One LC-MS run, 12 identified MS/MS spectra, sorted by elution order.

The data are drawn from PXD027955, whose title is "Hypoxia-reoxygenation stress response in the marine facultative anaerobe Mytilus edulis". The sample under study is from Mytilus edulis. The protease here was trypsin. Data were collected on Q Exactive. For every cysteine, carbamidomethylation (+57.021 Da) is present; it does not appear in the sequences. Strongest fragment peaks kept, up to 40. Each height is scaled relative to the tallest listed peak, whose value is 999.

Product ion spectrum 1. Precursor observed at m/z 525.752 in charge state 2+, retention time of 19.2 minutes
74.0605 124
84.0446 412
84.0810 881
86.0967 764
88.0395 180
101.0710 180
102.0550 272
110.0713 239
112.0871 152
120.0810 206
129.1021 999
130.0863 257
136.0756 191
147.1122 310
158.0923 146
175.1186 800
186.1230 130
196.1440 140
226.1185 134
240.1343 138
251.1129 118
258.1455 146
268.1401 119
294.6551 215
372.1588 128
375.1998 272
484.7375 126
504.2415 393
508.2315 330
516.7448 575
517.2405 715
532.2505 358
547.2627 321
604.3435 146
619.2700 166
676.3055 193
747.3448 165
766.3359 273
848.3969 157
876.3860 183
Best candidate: QRFDEAER, probability 0.99
Matched intensity: 49%
Backbone bonds with an ion: 6 of 7
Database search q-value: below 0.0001
Measured neutral mass: 1049.489 Da
Residues whose order the peaks leave open: Q1-R2
Matched peaks: 84.0446 is imm E-H2O | 88.0395 is imm D | 101.0710 is a1 | 102.0550 is imm E | 112.0871 is imm R-NH3 | 120.0810 is imm F | 158.0923 is y1-NH3 | 175.1186 is y1 | 268.1401 is b2-NH3 | 375.1998 is y3 | 504.2415 is y4 | 516.7448 is p-H2O^2 | 517.2405 is p-NH3^2 | 547.2627 is b4 | 619.2700 is y5 | 676.3055 is b5 | 747.3448 is b6 | 766.3359 is y6 | 876.3860 is b7

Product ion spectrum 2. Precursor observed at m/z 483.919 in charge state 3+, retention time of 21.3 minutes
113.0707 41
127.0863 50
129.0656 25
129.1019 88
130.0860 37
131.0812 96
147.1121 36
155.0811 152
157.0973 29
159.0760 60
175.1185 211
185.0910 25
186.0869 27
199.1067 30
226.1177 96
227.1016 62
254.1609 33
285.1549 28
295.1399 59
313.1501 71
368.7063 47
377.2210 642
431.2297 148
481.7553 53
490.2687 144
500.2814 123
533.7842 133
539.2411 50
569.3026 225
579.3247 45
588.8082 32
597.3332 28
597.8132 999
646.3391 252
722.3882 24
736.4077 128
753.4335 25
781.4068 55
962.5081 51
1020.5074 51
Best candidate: ASPGASPEPRPVER, probability 0.99
Matched intensity: 91%
Backbone bonds with an ion: 8 of 13
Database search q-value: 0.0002
Measured neutral mass: 1448.735 Da
Residues whose order the peaks leave open: A1-S2, P7-E8, P9-R10, P11-E13
Matched peaks: 127.0863 is int(PG-CO) | 129.0656 is int(GA) | 131.0812 is a2 | 155.0811 is int(PG) | 157.0973 is int(SP-CO) | 159.0760 is b2 | 175.1185 is y1 | 185.0910 is int(SP) | 199.1067 is int(PE-CO) | 226.1177 is int(PGA) | 227.1016 is int(PE) | 254.1609 is int(PR) | 285.1549 is a4 | 295.1399 is b4-H2O | 313.1501 is b4 | 368.7063 is y6-NH3^2 | 377.2210 is y6^2 | 431.2297 is y12^3 | 481.7553 is y8-NH3^2 | 490.2687 is y8^2 | 500.2814 is y4 | 533.7842 is y9^2 | 539.2411 is int(PGASPE) | 569.3026 is y10^2 | 579.3247 is int(PRPVE) | 588.8082 is y11-H2O^2 | 597.8132 is y11^2 | 646.3391 is y12^2 | 736.4077 is y6-NH3 | 753.4335 is y6 | 962.5081 is y8-NH3

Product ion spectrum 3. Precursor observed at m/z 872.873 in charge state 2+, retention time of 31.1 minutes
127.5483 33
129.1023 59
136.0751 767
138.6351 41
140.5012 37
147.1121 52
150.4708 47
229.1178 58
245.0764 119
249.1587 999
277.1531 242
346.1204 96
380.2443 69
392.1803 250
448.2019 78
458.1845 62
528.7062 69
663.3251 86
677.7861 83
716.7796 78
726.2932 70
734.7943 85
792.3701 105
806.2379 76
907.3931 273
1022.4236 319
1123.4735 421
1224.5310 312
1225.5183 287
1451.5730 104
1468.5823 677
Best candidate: YIDETTDDESKEGDK, probability 0.99
Matched intensity: 84%
Backbone bonds with an ion: 10 of 14
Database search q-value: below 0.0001
Measured neutral mass: 1743.731 Da
Residues whose order the peaks leave open: Y1-I2, S10-K11, E12-D14
Matched peaks: 129.1023 is y1-H2O | 136.0751 is imm Y | 147.1121 is y1 | 229.1178 is int(ID) | 245.0764 is int(DE) | 249.1587 is a2 | 277.1531 is b2 | 346.1204 is int(DET) | 392.1803 is b3 | 448.2019 is y4 | 663.3251 is y6 | 734.7943 is y13^2 | 792.3701 is y7 | 907.3931 is y8 | 1022.4236 is y9 | 1123.4735 is y10 | 1224.5310 is y11 | 1451.5730 is y13-NH3 | 1468.5823 is y13

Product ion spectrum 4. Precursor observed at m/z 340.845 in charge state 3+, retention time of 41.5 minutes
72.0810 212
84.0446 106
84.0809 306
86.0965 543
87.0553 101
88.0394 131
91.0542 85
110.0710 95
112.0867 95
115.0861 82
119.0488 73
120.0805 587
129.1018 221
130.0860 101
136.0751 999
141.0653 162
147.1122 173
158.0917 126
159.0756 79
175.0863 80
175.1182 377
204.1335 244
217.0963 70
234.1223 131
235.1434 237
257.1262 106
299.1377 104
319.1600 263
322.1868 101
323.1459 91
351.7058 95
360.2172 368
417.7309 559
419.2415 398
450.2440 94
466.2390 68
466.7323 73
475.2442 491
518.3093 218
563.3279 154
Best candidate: ADDRLQFR, probability 0.99
Matched intensity: 47%
Backbone bonds with an ion: 7 of 7
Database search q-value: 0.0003
Measured neutral mass: 1019.513 Da
Residues whose order the peaks leave open: none
Matched peaks: 84.0446 is imm Q-NH3 | 86.0965 is imm L/I | 88.0394 is imm D | 112.0867 is imm R-NH3 | 120.0805 is imm F | 158.0917 is y1-NH3 | 159.0756 is a2 | 175.1182 is y1 | 322.1868 is y2 | 351.7058 is y5-NH3^2 | 360.2172 is y5^2 | 417.7309 is y6^2 | 450.2440 is y3 | 466.2390 is y7-H2O^2 | 466.7323 is y7-NH3^2 | 475.2442 is y7^2 | 563.3279 is y4

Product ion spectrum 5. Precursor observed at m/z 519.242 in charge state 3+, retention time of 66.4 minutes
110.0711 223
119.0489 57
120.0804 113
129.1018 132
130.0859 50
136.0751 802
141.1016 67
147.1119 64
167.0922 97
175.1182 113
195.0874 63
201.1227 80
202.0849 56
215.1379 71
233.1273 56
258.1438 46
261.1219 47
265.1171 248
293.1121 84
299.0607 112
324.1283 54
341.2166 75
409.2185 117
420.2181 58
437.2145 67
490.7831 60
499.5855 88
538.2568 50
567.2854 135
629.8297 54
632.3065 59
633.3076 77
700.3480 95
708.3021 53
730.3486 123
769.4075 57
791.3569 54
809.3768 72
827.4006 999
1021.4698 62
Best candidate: YELEGHPYFSSAR, probability 0.99
Matched intensity: 67%
Backbone bonds with an ion: 6 of 12
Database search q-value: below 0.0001
Measured neutral mass: 1554.704 Da
Residues whose order the peaks leave open: Y1-E2, L3-H6, S10-A12
Matched peaks: 110.0711 is imm H | 120.0804 is imm F | 136.0751 is imm Y | 167.0922 is int(GH-CO) | 175.1182 is y1 | 195.0874 is int(GH) | 233.1273 is int(PY-CO) | 261.1219 is int(PY) | 265.1171 is a2 | 293.1121 is b2 | 324.1283 is int(EGH) | 420.2181 is y4 | 437.2145 is int(LEGH) | 567.2854 is y5 | 632.3065 is y11^2 | 730.3486 is y6 | 827.4006 is y7

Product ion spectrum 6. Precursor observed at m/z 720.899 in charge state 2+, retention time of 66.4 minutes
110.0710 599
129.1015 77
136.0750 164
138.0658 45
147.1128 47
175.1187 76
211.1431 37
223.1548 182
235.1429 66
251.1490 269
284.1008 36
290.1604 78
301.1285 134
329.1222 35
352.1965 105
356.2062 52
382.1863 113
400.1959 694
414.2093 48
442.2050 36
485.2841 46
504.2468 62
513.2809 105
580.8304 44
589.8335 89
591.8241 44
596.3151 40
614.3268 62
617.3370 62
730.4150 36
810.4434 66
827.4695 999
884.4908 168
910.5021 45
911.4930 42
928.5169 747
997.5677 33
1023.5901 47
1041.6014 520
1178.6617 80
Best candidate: VYHLTPLLTNNR, probability 0.99
Matched intensity: 90%
Backbone bonds with an ion: 8 of 11
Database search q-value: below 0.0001
Measured neutral mass: 1439.783 Da
Residues whose order the peaks leave open: V1-Y2, T9-N11
Matched peaks: 110.0710 is imm H | 136.0750 is imm Y | 175.1187 is y1 | 211.1431 is int(PL) | 223.1548 is int(HL-CO) | 235.1429 is a2 | 251.1490 is int(HL) | 301.1285 is int(YH) | 352.1965 is int(HLT) | 382.1863 is b3-H2O | 400.1959 is b3 | 414.2093 is int(YHL) | 485.2841 is a4 | 504.2468 is y4 | 513.2809 is b4 | 580.8304 is y10-H2O^2 | 589.8335 is y10^2 | 596.3151 is b5-H2O | 614.3268 is b5 | 617.3370 is y5 | 730.4150 is y6 | 810.4434 is y7-NH3 | 827.4695 is y7 | 910.5021 is y8-H2O | 911.4930 is y8-NH3 | 928.5169 is y8 | 1023.5901 is y9-H2O | 1041.6014 is y9 | 1178.6617 is y10

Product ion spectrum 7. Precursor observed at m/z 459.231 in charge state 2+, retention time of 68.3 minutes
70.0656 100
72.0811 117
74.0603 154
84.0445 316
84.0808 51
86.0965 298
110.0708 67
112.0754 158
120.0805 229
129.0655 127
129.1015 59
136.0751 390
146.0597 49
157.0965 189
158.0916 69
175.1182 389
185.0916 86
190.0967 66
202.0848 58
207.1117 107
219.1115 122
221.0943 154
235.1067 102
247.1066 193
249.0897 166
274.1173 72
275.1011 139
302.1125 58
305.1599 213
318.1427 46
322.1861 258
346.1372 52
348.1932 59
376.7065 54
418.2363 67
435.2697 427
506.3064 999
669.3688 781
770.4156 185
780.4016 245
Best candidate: M[Oxidation]TTVFFR, probability 0.98
Matched intensity: 39%
Backbone bonds with an ion: 4 of 6
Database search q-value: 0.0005
Measured neutral mass: 916.447 Da
Residues whose order the peaks leave open: T3-F5
Matched peaks: 72.0811 is imm V | 74.0603 is imm T | 120.0805 is imm F | 158.0916 is y1-NH3 | 175.1182 is y1 | 185.0916 is b2-CH4SO | 221.0943 is a2 | 249.0897 is b2 | 305.1599 is y2-NH3 | 322.1861 is y2 | 348.1932 is int(TVF) | 376.7065 is y6-H2O^2 | 669.3688 is y5 | 770.4156 is y6

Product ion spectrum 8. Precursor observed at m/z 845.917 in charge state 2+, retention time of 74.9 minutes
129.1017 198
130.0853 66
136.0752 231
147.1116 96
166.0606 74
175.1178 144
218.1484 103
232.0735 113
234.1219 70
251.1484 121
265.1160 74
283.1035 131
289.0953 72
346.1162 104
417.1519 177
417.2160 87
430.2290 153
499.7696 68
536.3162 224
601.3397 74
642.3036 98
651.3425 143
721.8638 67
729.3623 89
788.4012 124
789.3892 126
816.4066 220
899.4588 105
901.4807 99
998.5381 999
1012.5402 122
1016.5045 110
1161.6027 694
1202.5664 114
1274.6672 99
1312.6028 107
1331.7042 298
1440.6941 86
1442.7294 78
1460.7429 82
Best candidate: ACQGIYPLHDVYVR, probability 0.90
Matched intensity: 60%
Backbone bonds with an ion: 10 of 13
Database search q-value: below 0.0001
Measured neutral mass: 1689.819 Da
Residues whose order the peaks leave open: A1-C2, V11-V13
Matched peaks: 136.0752 is imm Y | 175.1178 is y1 | 232.0735 is b2 | 251.1484 is int(LH) | 289.0953 is int(CQ) | 346.1162 is int(CQG) | 417.1519 is b4 | 499.7696 is y8^2 | 536.3162 is y4 | 651.3425 is y5 | 721.8638 is y12-NH3^2 | 788.4012 is y6 | 901.4807 is y7 | 998.5381 is y8 | 1161.6027 is y9 | 1331.7042 is y11 | 1442.7294 is y12-NH3

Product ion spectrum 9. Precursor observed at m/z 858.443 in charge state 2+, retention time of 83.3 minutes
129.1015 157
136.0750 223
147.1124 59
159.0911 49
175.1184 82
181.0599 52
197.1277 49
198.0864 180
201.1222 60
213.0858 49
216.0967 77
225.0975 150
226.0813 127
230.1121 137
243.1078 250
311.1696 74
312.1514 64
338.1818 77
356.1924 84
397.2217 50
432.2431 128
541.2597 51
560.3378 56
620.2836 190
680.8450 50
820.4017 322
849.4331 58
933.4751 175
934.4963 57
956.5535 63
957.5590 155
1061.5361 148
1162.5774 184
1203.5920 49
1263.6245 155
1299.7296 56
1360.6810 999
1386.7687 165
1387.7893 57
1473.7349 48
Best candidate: QNLPTTQISLGQMER, probability 0.99
Matched intensity: 62%
Backbone bonds with an ion: 9 of 14
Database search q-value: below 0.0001
Measured neutral mass: 1714.871 Da
Residues whose order the peaks leave open: Q1-N2, S9-L10, G11-E14
Matched peaks: 175.1184 is y1 | 201.1222 is int(IS) | 225.0975 is b2-H2O | 226.0813 is b2-NH3 | 230.1121 is int(TQ) | 243.1078 is b2 | 338.1818 is b3-H2O | 356.1924 is b3 | 620.2836 is y5 | 680.8450 is y12^2 | 820.4017 is y7 | 849.4331 is p-H2O^2 | 933.4751 is y8 | 1061.5361 is y9 | 1162.5774 is y10 | 1263.6245 is y11 | 1360.6810 is y12

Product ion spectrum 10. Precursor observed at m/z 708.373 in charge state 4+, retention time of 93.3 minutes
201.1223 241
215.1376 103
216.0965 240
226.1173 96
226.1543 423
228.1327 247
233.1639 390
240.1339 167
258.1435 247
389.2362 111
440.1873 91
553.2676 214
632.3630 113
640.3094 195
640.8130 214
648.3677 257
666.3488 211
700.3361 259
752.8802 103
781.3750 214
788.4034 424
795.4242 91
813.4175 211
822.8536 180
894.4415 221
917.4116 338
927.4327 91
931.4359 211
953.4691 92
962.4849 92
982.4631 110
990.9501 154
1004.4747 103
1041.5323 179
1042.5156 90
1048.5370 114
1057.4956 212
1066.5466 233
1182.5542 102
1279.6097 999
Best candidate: IFSTNHLIDLTAPKPGYSDQGSVIEK, probability 0.90
Matched intensity: 55%
Backbone bonds with an ion: 10 of 25
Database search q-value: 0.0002
Measured neutral mass: 2829.463 Da
Residues whose order the peaks leave open: I1-H6, I8-D9, L10-T11, P13-K14, G16-Y17, S18-Q20, G21-V23, I24-K26
Matched peaks: 215.1376 is int(LT) | 216.0965 is int(TN) | 226.1543 is int(PK) | 233.1639 is a2 | 258.1435 is y2-H2O | 389.2362 is y3 | 440.1873 is int(STNH) | 632.3630 is y6 | 640.3094 is y12^2 | 640.8130 is y12^2 isotope | 700.3361 is b6 | 752.8802 is y14^2 | 788.4034 is y15^2 | 795.4242 is b7-H2O | 813.4175 is b7 | 962.4849 is y9 | 1041.5323 is b9 | 1182.5542 is y11 | 1279.6097 is y12

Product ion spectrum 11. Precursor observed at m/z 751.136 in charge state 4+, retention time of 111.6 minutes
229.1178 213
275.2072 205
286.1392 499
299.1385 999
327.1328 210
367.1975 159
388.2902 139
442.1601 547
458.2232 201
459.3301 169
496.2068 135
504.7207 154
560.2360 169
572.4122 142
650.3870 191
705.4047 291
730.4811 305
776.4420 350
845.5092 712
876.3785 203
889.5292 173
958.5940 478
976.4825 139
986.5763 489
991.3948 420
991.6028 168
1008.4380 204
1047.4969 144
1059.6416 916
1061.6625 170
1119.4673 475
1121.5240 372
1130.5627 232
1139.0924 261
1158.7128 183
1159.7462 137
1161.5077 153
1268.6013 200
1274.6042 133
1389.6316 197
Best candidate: YYDLGLPYRDQTDDQVTIDSALAIKK, probability 0.90
Matched intensity: 51%
Backbone bonds with an ion: 12 of 25
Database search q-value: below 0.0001
Measured neutral mass: 3000.515 Da
Residues whose order the peaks leave open: L4-L6, P7-Q15, S20-A21
Matched peaks: 229.1178 is int(DL) | 275.2072 is y2 | 286.1392 is int(DLG) | 299.1385 is a2 | 327.1328 is b2 | 388.2902 is y3 | 442.1601 is b3 | 459.3301 is y4 | 572.4122 is y5 | 730.4811 is y7 | 845.5092 is y8 | 958.5940 is y9 | 1059.6416 is y10 | 1139.0924 is y20^2 | 1158.7128 is y11

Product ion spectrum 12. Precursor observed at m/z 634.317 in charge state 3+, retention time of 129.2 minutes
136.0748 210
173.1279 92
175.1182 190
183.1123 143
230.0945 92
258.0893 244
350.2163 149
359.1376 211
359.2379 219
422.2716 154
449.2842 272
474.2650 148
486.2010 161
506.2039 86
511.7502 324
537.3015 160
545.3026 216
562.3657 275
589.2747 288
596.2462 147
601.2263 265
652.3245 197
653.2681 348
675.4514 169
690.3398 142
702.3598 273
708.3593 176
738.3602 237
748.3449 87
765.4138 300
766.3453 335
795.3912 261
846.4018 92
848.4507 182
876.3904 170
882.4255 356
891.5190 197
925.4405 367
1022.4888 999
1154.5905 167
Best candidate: GPGM[Oxidation]FFILPCLDDFKK, probability 0.99
Matched intensity: 54%
Backbone bonds with an ion: 10 of 15
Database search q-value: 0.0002
Measured neutral mass: 1899.929 Da
Residues whose order the peaks leave open: G1-M4, F14-K16
Matched peaks: 359.1376 is b4 | 422.2716 is y3 | 486.2010 is int(PCLD) | 506.2039 is b5 | 511.7502 is y8^2 | 537.3015 is y4 | 589.2747 is b6-CH4SO | 596.2462 is int(PGM[Oxidation]FF) | 601.2263 is int(PCLDD) | 652.3245 is y5 | 653.2681 is b6 | 702.3598 is b7-CH4SO | 738.3602 is a7 | 748.3449 is b7-H2O | 765.4138 is y6 | 766.3453 is b7 | 925.4405 is y7 | 1022.4888 is y8